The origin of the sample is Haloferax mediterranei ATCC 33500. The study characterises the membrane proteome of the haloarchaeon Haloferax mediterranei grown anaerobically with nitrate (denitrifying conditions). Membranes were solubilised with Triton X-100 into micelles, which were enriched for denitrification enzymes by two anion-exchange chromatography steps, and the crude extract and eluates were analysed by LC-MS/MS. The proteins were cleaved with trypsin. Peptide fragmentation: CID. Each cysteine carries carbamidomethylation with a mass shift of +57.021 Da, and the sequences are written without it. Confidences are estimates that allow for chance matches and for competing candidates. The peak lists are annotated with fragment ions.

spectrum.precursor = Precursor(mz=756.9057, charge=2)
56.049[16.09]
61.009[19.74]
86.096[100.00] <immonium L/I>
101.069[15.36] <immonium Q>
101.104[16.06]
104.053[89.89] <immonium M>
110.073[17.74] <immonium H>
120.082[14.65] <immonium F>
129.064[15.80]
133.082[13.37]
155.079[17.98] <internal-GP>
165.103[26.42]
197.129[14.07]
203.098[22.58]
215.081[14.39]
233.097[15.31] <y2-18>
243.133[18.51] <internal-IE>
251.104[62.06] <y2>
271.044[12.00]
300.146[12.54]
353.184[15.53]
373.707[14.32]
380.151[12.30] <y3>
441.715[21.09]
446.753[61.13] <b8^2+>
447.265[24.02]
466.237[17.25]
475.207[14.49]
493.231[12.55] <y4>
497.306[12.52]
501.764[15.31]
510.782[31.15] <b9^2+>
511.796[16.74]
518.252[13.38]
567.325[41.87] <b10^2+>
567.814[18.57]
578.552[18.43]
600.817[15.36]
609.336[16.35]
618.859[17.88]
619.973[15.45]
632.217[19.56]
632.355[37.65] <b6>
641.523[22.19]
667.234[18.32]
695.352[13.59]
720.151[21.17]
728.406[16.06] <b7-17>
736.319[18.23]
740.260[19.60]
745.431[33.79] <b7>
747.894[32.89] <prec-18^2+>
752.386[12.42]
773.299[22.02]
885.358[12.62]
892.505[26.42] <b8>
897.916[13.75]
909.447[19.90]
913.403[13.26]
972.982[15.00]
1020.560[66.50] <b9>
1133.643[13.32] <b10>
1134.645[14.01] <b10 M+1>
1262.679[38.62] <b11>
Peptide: HGPLLNLFQIEMT 0.90
PTMs: none
Elemental formula: C69H109N17O19S
Intensity explained: 53%
Bonds covered: 6 of 12
Protein: ABC transporter substrate-binding protein (HFX_1687, I3R583)
Position in protein: 347-359
Species: Haloferax mediterranei
Specificity: one end was not made by the enzyme
Residues the ladder does not order: H1-N6, M12-T13